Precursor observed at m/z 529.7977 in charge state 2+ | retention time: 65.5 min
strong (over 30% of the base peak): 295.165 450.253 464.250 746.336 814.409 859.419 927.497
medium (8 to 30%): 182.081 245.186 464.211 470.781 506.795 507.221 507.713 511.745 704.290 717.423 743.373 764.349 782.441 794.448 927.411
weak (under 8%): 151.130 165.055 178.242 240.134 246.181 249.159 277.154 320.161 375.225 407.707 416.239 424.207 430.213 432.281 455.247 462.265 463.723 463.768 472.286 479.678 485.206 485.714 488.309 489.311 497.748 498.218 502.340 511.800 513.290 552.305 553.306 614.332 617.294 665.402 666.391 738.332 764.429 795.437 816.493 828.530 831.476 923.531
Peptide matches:
  YLSHLEALL: 99%
Mods: none; Formula: C50H79N11O14; Calculated monoisotopic mass: 1057.5808 Da; Bonds covered: 5 of 8; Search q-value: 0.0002
Peak identities:
245.186,y2
249.159,a2
277.154,b2
407.707,b7++
455.247,b8-H2O++
464.250,b8++
614.332,b5
743.373,b6
764.429,y7-H2O
782.441,y7
814.409,b7
927.497,b8

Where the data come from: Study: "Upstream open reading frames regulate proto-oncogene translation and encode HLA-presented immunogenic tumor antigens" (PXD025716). The material is from Homo sapiens. Conditions of this sample: material: CD34-enriched hematopoietic progenitor cells from mobilized blood; clinical group: benign (no hematological malignancy); extract: HLA class I peptides (W6/32 immunoaffinity); method: nano-LC-MS/MS, Orbitrap Fusion Lumos, CID, positive. A protease was not used on the sample before the peptides were measured. Fragmentation technique: CID.